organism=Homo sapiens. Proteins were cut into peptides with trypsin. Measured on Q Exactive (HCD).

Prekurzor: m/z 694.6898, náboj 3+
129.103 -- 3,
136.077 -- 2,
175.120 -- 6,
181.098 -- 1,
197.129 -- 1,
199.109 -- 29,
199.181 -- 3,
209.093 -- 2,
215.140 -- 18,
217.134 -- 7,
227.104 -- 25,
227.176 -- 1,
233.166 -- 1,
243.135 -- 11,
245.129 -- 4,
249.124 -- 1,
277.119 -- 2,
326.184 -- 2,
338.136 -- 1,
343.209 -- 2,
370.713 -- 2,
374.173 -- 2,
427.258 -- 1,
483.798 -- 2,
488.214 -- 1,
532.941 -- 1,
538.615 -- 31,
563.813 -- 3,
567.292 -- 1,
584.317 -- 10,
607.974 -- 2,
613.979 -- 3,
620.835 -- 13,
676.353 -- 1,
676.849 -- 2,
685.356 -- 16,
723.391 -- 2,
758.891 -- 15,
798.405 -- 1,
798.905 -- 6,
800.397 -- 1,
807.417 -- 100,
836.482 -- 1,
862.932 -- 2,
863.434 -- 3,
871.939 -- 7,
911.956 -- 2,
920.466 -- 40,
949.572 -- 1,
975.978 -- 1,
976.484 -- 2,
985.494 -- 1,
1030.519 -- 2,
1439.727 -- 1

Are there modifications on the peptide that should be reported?
Yes. The peptide carries the following: carbamidomethylation on C9.

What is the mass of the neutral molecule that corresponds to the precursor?
2081.048 Da = 3 × (m/z − 1.00728).

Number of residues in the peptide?
18 amino acid residues.

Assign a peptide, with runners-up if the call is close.
IEPEPFENC[Carbamidomethyl]LLRPGSPAR
Estimated probability: 99%

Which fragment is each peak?
y1 (175.120), y3 (343.209), y6 (584.317), y7(2+) (370.713), y8(2+) (427.258), y9(2+) (483.798), y10(2+) (563.813), y11(2+) (620.835), y12(2+) (685.356), y13(2+) (758.891), y14(2+) (807.417), y15(2+) (871.939), y16(2+) (920.466), y16(3+) (613.979), b2 (243.135), b13(2+) (798.405), y3-NH3 (326.184), y6-NH3 (567.292), y7-NH3 (723.391), y8-NH3 (836.482), y12-H2O(2+) (676.353), y12-NH3(2+) (676.849), y14-NH3(2+) (798.905), y15-H2O(2+) (862.932), y16-NH3(2+) (911.956), y17-H2O(2+) (975.978), a2 (215.140), int EP-CO (199.109), int LL-CO (199.181), int EP-H2O (209.093), int PF-CO (217.134), int EP (227.104), int LL (227.176), int PF (245.129), int FE-CO (249.124), int FE (277.119), int EPF (374.173), int PFEN (488.214), y15-H2O(2+)+i (863.434), y17-H2O(2+)+i (976.484)